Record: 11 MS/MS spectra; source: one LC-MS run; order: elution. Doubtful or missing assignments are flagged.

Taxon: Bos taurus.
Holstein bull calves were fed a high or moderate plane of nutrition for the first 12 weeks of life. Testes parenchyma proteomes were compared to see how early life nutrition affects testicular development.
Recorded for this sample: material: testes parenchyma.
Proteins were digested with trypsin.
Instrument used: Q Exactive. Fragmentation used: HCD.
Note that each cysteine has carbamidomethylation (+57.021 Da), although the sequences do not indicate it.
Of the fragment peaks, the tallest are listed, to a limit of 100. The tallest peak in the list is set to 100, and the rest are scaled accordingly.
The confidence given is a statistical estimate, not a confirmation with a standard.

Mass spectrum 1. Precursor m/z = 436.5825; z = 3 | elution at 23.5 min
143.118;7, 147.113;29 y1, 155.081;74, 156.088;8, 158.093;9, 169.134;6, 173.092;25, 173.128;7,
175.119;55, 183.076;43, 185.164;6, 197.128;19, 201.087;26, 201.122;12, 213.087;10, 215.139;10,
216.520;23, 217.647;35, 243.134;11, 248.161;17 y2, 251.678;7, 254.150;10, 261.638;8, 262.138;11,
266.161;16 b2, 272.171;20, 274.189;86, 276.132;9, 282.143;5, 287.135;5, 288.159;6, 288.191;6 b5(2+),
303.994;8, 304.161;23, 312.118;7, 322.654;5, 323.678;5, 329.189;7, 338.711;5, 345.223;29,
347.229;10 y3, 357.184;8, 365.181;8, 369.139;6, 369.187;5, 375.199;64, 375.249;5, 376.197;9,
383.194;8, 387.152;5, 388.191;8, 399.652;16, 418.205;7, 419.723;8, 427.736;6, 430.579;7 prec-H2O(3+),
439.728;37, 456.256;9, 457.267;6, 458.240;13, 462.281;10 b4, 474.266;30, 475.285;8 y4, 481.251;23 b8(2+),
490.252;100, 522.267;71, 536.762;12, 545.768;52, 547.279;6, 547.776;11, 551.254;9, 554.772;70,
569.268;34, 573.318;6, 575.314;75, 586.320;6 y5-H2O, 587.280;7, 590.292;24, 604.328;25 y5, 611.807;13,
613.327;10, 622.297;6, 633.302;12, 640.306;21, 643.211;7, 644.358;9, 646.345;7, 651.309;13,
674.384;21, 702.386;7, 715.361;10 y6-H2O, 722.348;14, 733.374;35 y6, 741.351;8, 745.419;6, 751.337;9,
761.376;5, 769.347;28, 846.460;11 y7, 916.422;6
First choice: HKPVLEEQVTK [probable]
Chemical formula: C58H98N16O18; Intensity explained: 12%; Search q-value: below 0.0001; Order taken from the database: H1-K2, P3-V4

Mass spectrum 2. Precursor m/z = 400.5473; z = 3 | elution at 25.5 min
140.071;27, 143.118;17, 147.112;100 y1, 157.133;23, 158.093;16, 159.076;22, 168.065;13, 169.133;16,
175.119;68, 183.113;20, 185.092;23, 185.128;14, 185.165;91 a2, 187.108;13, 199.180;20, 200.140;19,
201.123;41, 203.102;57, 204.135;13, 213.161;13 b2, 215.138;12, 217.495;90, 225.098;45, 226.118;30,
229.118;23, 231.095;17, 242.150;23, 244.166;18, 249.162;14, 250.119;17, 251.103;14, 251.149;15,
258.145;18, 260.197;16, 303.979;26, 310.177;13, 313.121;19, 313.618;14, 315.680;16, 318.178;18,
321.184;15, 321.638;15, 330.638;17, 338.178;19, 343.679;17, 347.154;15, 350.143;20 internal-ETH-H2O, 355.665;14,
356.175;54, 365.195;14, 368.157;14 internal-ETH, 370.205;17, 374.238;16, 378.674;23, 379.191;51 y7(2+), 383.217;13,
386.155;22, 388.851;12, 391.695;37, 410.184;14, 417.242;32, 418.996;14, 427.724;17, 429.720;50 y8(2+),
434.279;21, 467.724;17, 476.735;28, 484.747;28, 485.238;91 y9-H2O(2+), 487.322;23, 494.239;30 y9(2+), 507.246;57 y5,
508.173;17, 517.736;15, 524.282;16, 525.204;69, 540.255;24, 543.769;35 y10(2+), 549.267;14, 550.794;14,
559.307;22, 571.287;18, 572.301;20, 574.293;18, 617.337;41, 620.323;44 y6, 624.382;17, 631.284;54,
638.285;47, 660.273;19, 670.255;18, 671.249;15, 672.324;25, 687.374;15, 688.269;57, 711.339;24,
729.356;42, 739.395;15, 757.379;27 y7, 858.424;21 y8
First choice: LVETHLGESSK [confident]
Chemical formula: C51H86N14O19; Intensity explained: 24%; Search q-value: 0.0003; Order taken from the database: G7-S10

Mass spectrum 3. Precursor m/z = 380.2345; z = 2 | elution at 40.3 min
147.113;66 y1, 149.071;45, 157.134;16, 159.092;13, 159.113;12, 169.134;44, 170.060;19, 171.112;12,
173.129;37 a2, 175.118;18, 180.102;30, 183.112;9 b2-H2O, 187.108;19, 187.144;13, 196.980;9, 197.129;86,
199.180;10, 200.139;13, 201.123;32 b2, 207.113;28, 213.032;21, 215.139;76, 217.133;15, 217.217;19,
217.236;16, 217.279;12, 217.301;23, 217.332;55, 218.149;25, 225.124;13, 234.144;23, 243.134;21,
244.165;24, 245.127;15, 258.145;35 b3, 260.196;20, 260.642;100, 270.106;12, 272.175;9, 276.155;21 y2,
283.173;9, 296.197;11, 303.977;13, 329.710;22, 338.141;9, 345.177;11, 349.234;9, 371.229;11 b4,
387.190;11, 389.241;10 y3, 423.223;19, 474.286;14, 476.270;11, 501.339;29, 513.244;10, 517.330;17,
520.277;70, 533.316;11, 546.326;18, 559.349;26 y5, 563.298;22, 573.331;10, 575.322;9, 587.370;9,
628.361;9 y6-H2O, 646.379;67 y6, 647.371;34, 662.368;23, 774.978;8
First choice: LSGLLEK [confident]
Chemical formula: C34H62N8O11; Intensity explained: 20%; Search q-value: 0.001; Order taken from the database: none

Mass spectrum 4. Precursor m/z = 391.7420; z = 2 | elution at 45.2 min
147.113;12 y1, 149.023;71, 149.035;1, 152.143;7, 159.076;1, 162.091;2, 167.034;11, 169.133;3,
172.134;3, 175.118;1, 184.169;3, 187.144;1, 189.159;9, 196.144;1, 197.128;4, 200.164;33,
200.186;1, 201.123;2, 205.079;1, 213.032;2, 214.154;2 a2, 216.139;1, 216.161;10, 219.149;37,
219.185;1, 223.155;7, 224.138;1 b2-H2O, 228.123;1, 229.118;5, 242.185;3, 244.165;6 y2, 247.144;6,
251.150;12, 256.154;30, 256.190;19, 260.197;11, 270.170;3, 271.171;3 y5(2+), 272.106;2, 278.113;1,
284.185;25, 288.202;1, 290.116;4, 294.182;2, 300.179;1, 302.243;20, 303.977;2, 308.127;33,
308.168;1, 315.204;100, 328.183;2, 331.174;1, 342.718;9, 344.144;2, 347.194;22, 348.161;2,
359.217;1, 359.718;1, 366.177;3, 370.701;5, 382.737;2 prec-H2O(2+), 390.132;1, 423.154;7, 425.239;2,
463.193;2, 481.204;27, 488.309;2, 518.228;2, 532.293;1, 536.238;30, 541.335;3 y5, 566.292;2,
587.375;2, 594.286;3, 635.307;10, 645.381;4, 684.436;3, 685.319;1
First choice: QLPSIPK [possible]

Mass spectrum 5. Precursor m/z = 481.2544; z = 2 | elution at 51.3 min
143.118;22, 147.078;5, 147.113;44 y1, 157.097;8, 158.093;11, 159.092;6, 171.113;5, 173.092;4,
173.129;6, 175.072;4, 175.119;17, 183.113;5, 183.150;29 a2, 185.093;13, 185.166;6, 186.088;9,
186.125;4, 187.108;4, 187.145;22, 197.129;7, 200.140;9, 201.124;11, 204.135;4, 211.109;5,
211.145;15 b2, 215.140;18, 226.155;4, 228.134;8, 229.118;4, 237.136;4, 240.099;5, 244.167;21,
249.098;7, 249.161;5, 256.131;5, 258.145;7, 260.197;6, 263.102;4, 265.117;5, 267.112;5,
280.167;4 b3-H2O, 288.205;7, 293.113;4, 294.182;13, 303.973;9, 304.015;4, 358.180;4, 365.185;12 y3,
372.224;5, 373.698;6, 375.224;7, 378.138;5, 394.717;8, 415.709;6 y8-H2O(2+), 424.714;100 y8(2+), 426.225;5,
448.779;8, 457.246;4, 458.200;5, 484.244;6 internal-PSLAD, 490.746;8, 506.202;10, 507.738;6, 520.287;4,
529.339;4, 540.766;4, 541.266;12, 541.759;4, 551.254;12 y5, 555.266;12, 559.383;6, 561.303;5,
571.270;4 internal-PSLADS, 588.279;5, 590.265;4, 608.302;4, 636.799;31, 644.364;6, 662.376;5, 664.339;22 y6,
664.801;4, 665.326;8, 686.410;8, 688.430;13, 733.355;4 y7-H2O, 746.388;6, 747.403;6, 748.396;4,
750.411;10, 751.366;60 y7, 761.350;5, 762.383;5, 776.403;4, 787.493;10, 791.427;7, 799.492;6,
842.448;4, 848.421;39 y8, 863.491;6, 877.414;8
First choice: IPSLADSMK [confident]
Chemical formula: C41H72N10O14S; Intensity explained: 36%; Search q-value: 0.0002; Order taken from the database: A5-D6, S7-M8

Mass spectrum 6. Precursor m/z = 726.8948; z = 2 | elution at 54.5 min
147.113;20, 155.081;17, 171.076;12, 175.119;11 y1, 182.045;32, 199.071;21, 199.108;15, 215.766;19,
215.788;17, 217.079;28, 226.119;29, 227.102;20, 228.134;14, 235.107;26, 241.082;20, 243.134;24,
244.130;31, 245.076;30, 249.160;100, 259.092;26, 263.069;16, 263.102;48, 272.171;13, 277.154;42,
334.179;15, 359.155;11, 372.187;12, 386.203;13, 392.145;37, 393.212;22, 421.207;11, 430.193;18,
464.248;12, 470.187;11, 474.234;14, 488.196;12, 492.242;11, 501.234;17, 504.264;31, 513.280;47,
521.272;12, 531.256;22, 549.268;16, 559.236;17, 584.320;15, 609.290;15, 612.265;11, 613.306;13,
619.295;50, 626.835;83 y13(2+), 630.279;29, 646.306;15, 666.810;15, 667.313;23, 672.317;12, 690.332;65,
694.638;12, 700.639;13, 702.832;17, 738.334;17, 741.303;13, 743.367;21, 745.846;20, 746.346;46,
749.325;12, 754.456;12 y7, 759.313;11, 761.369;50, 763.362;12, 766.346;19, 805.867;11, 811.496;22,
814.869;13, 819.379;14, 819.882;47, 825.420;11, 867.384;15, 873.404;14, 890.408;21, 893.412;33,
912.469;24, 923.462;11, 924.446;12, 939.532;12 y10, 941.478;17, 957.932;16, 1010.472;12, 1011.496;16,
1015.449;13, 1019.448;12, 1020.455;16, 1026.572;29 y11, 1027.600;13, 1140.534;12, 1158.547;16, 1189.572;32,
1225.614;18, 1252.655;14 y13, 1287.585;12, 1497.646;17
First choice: VTPESGAGPAQGLLR [probable]
Chemical formula: C62H105N19O21; Intensity explained: 8%; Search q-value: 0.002; Order taken from the database: V1-T2, P3-E4, G6-G8, P9-L14

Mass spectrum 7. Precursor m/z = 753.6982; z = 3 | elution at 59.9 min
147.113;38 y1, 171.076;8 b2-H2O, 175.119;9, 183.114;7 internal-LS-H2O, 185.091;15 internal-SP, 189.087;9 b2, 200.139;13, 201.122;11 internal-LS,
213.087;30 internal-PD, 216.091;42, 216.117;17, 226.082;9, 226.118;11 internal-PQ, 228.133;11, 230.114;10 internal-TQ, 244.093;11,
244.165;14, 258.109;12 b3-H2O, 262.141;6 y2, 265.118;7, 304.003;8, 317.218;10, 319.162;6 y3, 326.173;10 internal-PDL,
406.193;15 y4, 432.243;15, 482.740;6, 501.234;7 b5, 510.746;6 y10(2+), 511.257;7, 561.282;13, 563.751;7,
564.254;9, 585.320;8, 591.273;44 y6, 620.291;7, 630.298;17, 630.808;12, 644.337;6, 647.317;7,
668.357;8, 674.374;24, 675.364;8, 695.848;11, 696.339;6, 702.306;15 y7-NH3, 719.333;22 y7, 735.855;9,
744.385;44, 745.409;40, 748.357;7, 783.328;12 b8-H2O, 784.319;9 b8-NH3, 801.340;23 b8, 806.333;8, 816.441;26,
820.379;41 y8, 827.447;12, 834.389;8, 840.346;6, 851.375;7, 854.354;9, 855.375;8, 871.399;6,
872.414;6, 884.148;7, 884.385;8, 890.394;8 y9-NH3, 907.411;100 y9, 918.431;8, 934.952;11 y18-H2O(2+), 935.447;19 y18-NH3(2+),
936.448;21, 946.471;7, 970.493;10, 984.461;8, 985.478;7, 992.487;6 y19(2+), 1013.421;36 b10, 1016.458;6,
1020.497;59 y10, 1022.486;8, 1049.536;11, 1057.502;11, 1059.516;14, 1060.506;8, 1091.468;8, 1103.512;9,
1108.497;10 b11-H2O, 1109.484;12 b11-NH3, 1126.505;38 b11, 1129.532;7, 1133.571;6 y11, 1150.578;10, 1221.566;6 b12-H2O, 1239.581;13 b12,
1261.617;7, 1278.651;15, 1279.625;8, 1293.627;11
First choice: TSSPQNDAPDLILSTQGQSGDK [confident]
Chemical formula: C92H151N27O39; Intensity explained: 49%; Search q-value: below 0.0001; Order taken from the database: T1-S2, P4-Q5, N6-A8, P9-D10, G17-Q18

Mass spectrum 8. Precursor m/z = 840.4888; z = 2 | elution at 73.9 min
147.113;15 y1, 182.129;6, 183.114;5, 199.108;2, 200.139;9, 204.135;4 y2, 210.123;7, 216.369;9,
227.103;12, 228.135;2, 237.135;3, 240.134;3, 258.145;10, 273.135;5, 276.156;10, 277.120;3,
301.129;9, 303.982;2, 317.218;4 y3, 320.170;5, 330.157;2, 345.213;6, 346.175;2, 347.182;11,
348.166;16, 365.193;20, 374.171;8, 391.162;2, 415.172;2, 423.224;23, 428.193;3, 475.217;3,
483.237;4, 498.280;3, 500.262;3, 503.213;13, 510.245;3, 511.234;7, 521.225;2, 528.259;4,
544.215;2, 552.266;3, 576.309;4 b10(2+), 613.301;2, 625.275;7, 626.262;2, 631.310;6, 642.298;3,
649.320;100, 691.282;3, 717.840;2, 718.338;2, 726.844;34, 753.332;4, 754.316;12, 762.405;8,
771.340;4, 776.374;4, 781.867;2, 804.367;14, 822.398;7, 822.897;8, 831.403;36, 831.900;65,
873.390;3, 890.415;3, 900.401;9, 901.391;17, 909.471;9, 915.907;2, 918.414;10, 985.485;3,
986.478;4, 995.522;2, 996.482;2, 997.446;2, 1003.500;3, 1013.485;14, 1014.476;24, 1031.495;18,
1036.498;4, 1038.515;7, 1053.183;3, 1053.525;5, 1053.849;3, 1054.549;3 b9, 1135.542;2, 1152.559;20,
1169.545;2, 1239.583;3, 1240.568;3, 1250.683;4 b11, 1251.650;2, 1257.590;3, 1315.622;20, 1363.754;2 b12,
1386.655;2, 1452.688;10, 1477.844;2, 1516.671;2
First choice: IEEIRLEGNPVILGK [probable]
Chemical formula: C75H130N20O23; Intensity explained: 4%; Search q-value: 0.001; Order taken from the database: I1-N9
Probably co-isolated: QVHYNEFIPEFEK/2 at m/z 840.41, with b2 228.135, y2 276.156, b3 365.193, y3 423.224, b4 528.259, y4 552.266, b5 642.298, y5 649.320, y6 762.405, b6 771.340, y7 909.471, b7 918.414, b8 1031.495, y8 1038.515, y9 1152.559, b10 1257.590, y10 1315.622, y11 1452.688

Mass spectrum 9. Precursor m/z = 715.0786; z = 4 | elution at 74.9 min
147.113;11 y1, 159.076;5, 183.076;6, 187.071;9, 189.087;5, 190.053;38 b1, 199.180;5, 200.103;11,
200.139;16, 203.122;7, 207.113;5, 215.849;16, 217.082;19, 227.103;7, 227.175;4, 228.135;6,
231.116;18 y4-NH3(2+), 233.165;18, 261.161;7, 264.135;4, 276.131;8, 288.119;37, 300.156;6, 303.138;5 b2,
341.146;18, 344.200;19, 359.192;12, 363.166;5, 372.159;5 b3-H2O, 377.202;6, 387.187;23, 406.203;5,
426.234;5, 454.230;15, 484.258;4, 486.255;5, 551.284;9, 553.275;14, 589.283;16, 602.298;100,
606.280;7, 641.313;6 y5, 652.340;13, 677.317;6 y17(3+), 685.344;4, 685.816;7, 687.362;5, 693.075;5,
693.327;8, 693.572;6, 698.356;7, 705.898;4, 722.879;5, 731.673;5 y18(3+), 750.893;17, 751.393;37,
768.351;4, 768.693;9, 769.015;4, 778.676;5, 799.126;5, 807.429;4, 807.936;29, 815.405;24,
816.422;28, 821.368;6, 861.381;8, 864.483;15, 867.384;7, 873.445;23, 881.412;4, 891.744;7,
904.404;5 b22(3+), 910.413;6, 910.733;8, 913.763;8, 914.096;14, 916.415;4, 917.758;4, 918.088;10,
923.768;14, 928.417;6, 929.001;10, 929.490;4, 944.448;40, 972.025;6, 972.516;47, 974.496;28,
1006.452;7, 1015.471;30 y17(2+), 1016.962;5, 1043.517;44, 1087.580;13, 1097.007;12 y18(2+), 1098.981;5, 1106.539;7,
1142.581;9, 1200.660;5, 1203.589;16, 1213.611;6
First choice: (ac)-M(ox)LSFQYPDVYRDETAVQDYHGHK [probable]
Chemical formula: C127H181N33O41S; Intensity explained: 11%; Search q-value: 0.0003; Order taken from the database: S3-Q5, P7-D18, Y19-H22
Probably co-isolated: SEAVVEYVFSGSR/2 at m/z 715.35, with b2 217.082, b3 288.119, b4 387.187, y4 406.203, b5 486.255, y5 553.275, y6 652.340, y7 815.405, y8 944.448, y9 1043.517, y10 1142.581

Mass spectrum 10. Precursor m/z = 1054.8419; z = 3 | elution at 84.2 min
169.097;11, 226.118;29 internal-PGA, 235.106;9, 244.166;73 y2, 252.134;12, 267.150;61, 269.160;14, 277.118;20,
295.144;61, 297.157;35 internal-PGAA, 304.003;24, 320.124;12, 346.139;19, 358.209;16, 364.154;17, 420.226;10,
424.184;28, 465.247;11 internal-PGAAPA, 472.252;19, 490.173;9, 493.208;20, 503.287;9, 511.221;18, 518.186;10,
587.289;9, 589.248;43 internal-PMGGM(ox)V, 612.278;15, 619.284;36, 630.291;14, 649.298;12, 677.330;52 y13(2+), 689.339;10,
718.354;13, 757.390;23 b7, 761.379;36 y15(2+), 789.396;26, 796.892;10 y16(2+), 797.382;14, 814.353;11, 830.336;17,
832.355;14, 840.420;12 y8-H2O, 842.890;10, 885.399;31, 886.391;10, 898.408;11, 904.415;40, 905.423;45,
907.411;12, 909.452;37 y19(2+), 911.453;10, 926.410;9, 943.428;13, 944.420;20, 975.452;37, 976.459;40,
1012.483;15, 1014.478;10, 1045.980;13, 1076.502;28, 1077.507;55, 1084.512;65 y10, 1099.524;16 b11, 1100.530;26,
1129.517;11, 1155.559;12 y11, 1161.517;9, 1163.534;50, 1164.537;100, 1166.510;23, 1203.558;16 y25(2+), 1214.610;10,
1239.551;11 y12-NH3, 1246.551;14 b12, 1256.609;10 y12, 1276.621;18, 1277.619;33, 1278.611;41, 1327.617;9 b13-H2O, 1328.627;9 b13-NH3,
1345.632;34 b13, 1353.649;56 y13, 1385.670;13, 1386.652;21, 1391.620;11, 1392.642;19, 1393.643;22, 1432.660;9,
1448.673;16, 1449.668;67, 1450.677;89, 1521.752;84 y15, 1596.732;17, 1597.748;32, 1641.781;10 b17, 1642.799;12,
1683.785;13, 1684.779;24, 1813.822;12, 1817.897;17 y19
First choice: IQDVGLMPMGGM(ox)VPGAAPAPTAPEAAEEDVPK [possible]; else IQDVGLMPM(ox)GGMVPGAAPAPTAPEAAEEDVPK [unlikely]

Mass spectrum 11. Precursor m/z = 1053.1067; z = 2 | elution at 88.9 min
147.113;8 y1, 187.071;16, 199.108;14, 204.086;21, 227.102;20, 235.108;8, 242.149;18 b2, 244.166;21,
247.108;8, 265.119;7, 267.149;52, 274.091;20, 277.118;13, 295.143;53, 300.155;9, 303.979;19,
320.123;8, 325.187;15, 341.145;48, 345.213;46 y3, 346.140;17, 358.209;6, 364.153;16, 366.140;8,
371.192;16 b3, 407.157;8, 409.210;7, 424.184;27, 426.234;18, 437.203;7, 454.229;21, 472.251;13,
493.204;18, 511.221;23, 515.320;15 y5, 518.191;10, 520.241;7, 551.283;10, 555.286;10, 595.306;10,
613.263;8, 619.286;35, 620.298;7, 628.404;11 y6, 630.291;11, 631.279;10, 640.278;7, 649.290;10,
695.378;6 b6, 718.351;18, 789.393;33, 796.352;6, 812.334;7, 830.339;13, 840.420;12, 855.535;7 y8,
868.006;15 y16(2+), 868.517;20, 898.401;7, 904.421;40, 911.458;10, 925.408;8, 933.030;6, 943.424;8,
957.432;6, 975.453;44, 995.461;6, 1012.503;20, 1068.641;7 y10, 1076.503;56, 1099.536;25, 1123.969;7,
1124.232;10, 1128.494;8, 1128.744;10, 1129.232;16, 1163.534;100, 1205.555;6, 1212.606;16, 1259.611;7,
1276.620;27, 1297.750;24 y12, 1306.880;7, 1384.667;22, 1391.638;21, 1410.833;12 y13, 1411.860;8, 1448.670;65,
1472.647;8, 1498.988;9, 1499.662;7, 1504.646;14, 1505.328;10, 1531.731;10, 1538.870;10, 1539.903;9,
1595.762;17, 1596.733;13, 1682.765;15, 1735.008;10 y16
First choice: LQEPVQLTQNVQVLGLPTK [probable]
Chemical formula: C94H161N25O29; Intensity explained: 12%; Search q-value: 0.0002; Order taken from the database: L1-Q2, P4-Q6, T8-Q9, N10-V11, Q12-V13, G15-L16, P17-T18